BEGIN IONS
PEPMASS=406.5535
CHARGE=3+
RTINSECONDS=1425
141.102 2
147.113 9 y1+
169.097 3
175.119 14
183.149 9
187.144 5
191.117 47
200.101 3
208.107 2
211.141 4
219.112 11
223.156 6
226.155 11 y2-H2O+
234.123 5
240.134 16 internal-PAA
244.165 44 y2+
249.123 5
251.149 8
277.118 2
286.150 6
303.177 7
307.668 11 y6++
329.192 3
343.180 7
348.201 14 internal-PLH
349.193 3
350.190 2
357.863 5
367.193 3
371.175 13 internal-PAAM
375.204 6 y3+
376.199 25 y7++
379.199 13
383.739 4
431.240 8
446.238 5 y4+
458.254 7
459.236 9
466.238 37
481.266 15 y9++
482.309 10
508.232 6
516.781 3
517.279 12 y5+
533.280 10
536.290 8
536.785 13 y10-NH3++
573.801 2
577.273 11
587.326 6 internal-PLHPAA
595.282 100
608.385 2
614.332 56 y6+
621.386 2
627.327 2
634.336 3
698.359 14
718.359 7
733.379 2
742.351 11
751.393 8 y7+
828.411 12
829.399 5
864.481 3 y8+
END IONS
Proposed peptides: {"GAQPLHPAAMPK": 0.99}
Modifications: none; Precursor error: +0.0 ppm; Bond coverage: 9 of 11; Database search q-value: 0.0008; Measured neutral mass: 1216.639 Da

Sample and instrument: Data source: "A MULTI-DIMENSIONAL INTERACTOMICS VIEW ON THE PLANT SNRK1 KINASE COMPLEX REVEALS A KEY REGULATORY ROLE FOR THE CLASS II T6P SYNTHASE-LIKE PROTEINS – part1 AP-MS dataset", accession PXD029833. Source species: Arabidopsis thaliana. For digestion, trypsin was used.